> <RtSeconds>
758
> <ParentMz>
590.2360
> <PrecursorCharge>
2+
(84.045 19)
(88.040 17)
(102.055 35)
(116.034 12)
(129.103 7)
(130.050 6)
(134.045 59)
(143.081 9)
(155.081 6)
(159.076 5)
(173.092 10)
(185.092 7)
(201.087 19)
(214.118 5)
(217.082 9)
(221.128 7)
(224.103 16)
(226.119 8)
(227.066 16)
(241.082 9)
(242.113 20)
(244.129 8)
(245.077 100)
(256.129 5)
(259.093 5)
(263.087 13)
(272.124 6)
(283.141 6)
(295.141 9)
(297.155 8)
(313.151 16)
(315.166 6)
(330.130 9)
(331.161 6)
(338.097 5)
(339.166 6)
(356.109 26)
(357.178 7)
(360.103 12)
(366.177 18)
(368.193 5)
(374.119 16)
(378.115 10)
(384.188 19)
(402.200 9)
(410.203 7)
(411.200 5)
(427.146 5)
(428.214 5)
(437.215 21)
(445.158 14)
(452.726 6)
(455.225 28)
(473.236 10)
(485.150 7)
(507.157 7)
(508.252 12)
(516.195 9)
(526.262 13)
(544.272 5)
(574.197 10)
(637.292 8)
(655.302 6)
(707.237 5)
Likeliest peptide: GTTAAAAEEDED (prob. 0.99)
Chemical formula: C45H70N12O25; Explained intensity: 71%; Backbone bonds with an ion: 9 of 11; Protein's organism: Nezara viridula; Precursor neutral mass: 1178.457 Da; Order not fixed by the main ion series: G1-T2, T3-A4
Fragment matches:
134.045: y1+
263.087: y2+
378.115: y3+
507.157: y4+
707.237: y6+
159.076: b2+
331.161: b4+
402.200: b5+
473.236: b6+
544.272: b7+
116.034: y1-H2O+
245.077: y2-H2O+
360.103: y3-H2O+
242.113: b3-H2O+
313.151: b4-H2O+
384.188: b5-H2O+
455.225: b6-H2O+
526.262: b7-H2O+
655.302: b8-H2O+
143.081: internal AA
155.081: internal TA-H2O
173.092: internal TA
201.087: internal AE
214.118: internal AAA
226.119: internal TAA-H2O
241.082: internal EE-H2O
244.129: internal TAA
259.093: internal EE
272.124: internal AAE
315.166: internal TAAA
330.130: internal AEE
356.109: internal EED-H2O
374.119: internal EED
445.158: internal AEED
84.045: Imm-E-H2O
88.040: Imm-D
102.055: Imm-E

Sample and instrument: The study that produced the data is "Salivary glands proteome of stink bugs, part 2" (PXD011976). organism=Nezara viridula. Digested with trypsin. For these measurements the instrument was Q Exactive Plus.